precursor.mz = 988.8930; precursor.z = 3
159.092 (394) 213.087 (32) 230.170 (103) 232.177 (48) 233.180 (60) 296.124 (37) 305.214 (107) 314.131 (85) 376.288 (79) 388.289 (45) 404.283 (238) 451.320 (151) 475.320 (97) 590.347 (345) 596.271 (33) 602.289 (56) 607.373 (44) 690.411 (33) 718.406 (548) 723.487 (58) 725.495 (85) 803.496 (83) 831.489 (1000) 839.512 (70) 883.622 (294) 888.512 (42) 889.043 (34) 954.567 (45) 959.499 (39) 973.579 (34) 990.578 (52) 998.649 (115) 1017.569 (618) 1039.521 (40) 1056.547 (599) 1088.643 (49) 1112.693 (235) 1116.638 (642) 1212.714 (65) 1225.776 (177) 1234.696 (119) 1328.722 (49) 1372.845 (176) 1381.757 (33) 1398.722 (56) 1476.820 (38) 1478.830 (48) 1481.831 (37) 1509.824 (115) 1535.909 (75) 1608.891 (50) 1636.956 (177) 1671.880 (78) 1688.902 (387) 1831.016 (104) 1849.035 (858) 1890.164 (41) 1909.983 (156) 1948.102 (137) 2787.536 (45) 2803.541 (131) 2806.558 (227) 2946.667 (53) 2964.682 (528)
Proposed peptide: (tmtpro)-VADQLWVPDTYFLNDK(tmtpro)K(tmtpro) (prob. 0.99)
Formula: C120[13C]21H217N25[15N]6O37 | Error: -0.2 ppm | Backbone bonds with an ion: 15 of 16
Explained peaks:
159.092 (394)[immonium W] 213.087 (32)[PD internal] 230.170 (103)[unassigned] 232.177 (48)[unassigned] 233.180 (60)[unassigned] 296.124 (37)[unassigned] 305.214 (107)[whole tag] 314.131 (85)[unassigned] 376.288 (79)[a1] 388.289 (45)[unassigned] 404.283 (238)[b1] 451.320 (151)[y1] 475.320 (97)[b2] 590.347 (345)[b3] 596.271 (33)[unassigned] 602.289 (56)[unassigned] 607.373 (44)[unassigned] 690.411 (33)[a4] 718.406 (548)[b4] 723.487 (58)[unassigned] 725.495 (85)[unassigned] 803.496 (83)[a5] 831.489 (1000)[b5] 839.512 (70)[unassigned] 883.622 (294)[y2] 888.512 (42)[unassigned] 889.043 (34)[unassigned] 954.567 (45)[unassigned] 959.499 (39)[unassigned] 973.579 (34)[unassigned] 990.578 (52)[unassigned] 998.649 (115)[y3] 1017.569 (618)[b6] 1039.521 (40)[unassigned] 1056.547 (599)[unassigned] 1088.643 (49)[a7] 1112.693 (235)[y4] 1116.638 (642)[b7] 1212.714 (65)[unassigned] 1225.776 (177)[y5] 1234.696 (119)[unassigned] 1328.722 (49)[b9] 1372.845 (176)[y6] 1381.757 (33)[unassigned] 1398.722 (56)[unassigned] 1476.820 (38)[unassigned] 1478.830 (48)[unassigned] 1481.831 (37)[unassigned] 1509.824 (115)[unassigned] 1535.909 (75)[y7] 1608.891 (50)[unassigned] 1636.956 (177)[y8] 1671.880 (78)[unassigned] 1688.902 (387)[unassigned] 1831.016 (104)[y10-18] 1849.035 (858)[y10] 1890.164 (41)[unassigned] 1909.983 (156)[unassigned] 1948.102 (137)[y11] 2787.536 (45)[unassigned] 2803.541 (131)[unassigned] 2806.558 (227)[unassigned] 2946.667 (53)[unassigned] 2964.682 (528)[precursor]

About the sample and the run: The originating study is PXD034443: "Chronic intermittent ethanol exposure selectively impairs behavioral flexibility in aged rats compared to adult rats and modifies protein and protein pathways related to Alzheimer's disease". Organism(s): Rattus norvegicus. Experimental condition: material: hippocampus; time: aged (70 weeks old at start); tmt mix: ethanol gavage and water gavage rats; fraction: 10. The proteins underwent trypsin digestion. Analysis was carried out on Q Exactive HF.